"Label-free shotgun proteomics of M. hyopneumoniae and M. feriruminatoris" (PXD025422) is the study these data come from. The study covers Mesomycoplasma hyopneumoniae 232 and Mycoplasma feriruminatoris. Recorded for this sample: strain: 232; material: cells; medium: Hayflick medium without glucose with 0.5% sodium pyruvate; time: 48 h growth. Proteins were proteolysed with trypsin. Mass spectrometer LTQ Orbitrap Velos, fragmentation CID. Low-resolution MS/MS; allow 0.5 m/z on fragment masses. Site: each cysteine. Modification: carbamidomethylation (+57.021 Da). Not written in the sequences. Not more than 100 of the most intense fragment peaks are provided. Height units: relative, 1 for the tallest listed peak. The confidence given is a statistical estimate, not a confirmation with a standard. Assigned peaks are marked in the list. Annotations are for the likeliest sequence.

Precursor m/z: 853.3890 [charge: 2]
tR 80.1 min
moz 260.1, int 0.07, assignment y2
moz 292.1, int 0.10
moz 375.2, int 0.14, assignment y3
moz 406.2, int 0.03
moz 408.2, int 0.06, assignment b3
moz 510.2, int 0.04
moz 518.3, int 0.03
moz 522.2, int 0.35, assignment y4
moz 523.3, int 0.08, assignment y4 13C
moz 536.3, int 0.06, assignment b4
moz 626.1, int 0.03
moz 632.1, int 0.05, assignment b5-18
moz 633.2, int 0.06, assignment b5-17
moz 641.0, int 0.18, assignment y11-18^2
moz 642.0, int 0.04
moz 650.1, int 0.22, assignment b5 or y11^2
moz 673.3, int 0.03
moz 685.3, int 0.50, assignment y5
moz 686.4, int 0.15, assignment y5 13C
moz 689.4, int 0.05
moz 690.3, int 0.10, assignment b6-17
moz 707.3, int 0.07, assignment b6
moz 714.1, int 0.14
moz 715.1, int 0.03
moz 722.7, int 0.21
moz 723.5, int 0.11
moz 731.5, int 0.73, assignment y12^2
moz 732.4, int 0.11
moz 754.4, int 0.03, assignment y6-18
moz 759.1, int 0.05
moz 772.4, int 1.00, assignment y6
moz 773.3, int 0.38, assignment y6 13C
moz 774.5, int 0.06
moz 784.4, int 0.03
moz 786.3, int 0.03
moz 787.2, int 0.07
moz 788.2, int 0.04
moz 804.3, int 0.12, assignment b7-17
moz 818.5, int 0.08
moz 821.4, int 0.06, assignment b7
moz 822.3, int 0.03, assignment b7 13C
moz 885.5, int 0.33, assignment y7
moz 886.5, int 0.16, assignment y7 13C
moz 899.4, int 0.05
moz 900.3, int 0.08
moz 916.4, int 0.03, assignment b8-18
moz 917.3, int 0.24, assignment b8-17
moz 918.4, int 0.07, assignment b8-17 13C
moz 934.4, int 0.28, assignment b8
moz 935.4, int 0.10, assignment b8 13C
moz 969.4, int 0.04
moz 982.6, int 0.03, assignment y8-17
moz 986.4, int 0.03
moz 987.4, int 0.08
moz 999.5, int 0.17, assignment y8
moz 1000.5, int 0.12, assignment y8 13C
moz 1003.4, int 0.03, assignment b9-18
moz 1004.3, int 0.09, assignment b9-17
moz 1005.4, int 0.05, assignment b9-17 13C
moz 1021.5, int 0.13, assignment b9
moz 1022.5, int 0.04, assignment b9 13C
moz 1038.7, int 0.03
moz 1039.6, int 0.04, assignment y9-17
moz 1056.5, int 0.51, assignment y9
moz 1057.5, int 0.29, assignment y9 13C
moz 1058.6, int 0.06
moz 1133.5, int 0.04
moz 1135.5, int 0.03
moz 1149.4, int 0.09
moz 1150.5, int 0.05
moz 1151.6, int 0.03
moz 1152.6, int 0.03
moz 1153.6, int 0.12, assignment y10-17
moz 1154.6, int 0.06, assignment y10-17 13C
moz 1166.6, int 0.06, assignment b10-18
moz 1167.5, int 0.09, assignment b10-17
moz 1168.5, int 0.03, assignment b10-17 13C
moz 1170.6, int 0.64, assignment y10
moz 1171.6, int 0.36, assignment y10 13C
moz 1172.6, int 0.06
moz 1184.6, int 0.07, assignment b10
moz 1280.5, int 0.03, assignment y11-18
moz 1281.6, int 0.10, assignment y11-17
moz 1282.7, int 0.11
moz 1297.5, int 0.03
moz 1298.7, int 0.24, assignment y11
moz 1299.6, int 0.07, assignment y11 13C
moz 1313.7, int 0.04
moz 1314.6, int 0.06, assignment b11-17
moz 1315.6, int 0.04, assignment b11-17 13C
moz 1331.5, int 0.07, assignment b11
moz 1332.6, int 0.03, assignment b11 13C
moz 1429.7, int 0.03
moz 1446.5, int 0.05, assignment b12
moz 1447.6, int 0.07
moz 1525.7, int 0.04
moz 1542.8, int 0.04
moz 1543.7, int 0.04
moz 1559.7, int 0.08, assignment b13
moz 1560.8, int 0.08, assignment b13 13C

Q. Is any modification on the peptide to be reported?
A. No, nothing to report.

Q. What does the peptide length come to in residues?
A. A total of 14 residues.

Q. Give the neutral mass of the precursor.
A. Mass (neutral) 1704.763 Da, computed as (m/z − 1.00728) × 2.

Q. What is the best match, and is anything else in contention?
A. DEYQNGNLSYFDLK
Posterior probability: 99%

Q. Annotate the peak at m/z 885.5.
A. The ion y7 accounts for m/z 885.5: the last 7 residues (LSYFDLK), charge 1+.